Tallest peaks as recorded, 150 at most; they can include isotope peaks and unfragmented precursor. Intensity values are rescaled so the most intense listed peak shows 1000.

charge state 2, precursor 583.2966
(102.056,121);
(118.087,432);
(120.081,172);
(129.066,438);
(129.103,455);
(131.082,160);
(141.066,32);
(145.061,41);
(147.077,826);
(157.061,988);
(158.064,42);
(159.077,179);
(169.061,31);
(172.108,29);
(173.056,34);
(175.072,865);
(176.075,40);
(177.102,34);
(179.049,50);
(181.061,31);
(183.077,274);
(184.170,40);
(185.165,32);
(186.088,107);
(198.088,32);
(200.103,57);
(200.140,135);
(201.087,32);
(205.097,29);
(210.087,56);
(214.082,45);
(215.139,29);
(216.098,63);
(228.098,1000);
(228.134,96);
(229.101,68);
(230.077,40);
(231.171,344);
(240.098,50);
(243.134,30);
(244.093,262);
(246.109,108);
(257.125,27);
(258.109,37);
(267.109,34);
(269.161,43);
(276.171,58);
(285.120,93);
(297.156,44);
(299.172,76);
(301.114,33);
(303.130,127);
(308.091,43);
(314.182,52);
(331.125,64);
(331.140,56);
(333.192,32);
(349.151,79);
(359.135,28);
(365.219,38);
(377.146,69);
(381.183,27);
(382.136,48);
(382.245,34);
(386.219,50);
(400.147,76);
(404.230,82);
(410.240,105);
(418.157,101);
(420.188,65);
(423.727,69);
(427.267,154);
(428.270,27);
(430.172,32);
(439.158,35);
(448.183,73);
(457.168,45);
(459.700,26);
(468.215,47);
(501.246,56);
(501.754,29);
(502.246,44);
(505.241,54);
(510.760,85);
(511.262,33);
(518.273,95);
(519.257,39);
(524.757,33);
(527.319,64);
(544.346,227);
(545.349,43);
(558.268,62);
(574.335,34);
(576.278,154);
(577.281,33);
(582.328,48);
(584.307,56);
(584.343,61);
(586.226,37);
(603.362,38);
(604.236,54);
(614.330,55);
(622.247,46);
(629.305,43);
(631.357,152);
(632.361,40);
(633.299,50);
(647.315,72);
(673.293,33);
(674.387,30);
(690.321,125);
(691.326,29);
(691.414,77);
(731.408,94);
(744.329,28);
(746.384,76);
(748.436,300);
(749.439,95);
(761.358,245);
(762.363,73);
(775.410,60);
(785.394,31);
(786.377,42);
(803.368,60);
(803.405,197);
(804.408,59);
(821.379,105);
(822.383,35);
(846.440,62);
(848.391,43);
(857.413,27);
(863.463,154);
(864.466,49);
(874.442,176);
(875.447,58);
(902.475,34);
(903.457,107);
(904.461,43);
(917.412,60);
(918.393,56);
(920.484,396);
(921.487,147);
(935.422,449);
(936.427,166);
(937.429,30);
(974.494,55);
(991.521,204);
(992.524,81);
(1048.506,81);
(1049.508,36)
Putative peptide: SSAGDGFKANLV
Probability: 99%
Could also be: none close
Elemental formula: C50H80N14O18
Precursor mass error: +1.0 ppm
Bond coverage: 9 of 11
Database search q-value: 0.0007
Protein match: Sterol carrier protein 2 (Scp2, P32020)
Marked peaks: 118.087 y1, 120.081 Imm-F, 129.066 internal-AG, 131.082 internal-SA-28, 141.066 internal-SA-18, 145.061 internal-GD-28, 147.077 a2, 157.061 b2-18, 158.064 b2-18 M+1, 159.077 internal-SA, 173.056 internal-GD, 175.072 b2, 176.075 b2 M+1, 177.102 internal-GF-28, 186.088 internal-AN, 198.088 internal-SAG-18, 200.140 internal-KA, 205.097 internal-GF, 216.098 internal-SAG, 228.098 b3-18, 228.134 internal-NL, 229.101 b3-18 M+1, 230.077 internal-GDG, 231.171 y2, 244.093 internal-AGD, 246.109 b3, 276.171 internal-FK, 285.120 b4-18, 299.172 internal-ANL, 301.114 internal-AGDG, 303.130 b4, 314.182 internal-KAN, 331.125 internal-SAGD, 333.192 internal-GFK, 377.146 internal-GDGF, 400.147 b5-18, 404.230 internal-GFKA, 418.157 b5, 427.267 internal-KANL, 428.270 internal-KANL M+1, 457.168 b6-18, 459.700 b10-17(2+), 468.215 b10(2+), 524.757 b11(2+), 527.319 y5-17, 544.346 y5, 545.349 y5 M+1, 604.236 b7-18, 622.247 b7, 674.387 y6-17, 691.414 y6, 731.408 y7-17, 748.436 y7, 749.439 y7 M+1, 803.368 b9-18, 821.379 b9, 822.383 b9 M+1, 846.440 y8-17, 863.463 y8, 864.466 y8 M+1, 902.475 y9-18, 903.457 y9-17, 904.461 y9-17 M+1, 917.412 b10-18, 918.393 b10-17, 920.484 y9, 921.487 y9 M+1, 935.422 b10, 936.427 b10 M+1, 937.429 b10 M+2, 974.494 y10-17, 991.521 y10, 992.524 y10 M+1, 1048.506 b11, 1049.508 b11 M+1

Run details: Sample species: Mus musculus. The peptides were analyzed without enzymatic digestion. For these spectra the fragmentation method was HCD.